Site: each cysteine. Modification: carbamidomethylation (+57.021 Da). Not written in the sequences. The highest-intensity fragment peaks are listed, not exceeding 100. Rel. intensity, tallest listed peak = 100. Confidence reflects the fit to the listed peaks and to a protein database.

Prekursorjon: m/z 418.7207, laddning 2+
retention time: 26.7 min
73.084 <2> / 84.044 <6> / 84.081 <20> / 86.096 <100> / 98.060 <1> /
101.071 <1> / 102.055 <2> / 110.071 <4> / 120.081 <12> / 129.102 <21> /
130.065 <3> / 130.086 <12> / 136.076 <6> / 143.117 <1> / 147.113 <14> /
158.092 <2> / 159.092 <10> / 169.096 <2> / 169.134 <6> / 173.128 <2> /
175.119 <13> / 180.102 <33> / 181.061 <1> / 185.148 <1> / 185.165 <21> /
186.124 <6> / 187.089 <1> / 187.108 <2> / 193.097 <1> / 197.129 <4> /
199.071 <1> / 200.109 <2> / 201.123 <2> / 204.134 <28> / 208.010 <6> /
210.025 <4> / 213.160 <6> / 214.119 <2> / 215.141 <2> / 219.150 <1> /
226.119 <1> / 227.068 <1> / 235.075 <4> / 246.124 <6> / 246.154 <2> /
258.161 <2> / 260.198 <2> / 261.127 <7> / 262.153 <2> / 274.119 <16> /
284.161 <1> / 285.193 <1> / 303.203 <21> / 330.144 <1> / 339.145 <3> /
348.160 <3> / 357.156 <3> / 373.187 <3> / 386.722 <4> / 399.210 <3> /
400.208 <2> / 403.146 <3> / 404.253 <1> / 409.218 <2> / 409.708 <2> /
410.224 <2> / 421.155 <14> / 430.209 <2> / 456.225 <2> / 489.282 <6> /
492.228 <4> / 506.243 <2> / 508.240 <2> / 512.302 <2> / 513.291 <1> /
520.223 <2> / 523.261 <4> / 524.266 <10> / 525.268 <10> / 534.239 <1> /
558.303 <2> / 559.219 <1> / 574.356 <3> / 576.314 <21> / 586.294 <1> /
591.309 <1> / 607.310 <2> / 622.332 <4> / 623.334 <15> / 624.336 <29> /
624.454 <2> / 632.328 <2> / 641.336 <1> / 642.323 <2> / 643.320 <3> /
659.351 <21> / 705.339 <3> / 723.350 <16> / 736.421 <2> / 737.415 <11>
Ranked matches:
1) IM(+15.99)SWVGK, 99%
Mods: oxidation on M2 | Elemental formula: C38H61N9O10S | Calculated monoisotopic mass: 835.4262 Da | Precursor error: +0.8 ppm | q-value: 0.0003 | Taxon: Pisum sativum | Residues whose order the peaks leave open: none
Annotated peaks:
y1: 147.11
y2: 204.13
y3: 303.20
y4: 489.28
y5: 576.31
y6: 723.35
b2: 261.13
b3: 348.16
b4: 534.24
y1-H2O: 129.10
y1-NH3: 130.09
y2-H2O: 186.12
y2-NH3: 187.11
y3-H2O: 285.19
y5-H2O: 558.30
y6-CH4SO: 659.35
y6-H2O: 705.34
b2-CH4SO: 197.13
b3-CH4SO: 284.16
a4: 506.24
parent-CH4SO^2: 386.72
int SWV: 373.19
int M(+15.99)SW-H2O: 403.15
int M(+15.99)SW: 421.16
int SWVG: 430.21
int M(+15.99)SWV: 520.22
imm(K-NH3): 84.08
imm(L/I): 86.10
imm(W): 159.09

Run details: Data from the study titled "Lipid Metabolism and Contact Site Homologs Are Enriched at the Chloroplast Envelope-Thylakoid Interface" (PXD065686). Species of origin: Lathyrus oleraceus. Sample conditions: material: chloroplast membrane fraction; extract: sucrose gradient membrane fraction, in-gel tryptic digest. Peptides were produced with trypsin as the protease. Spectrometer: Orbitrap Eclipse.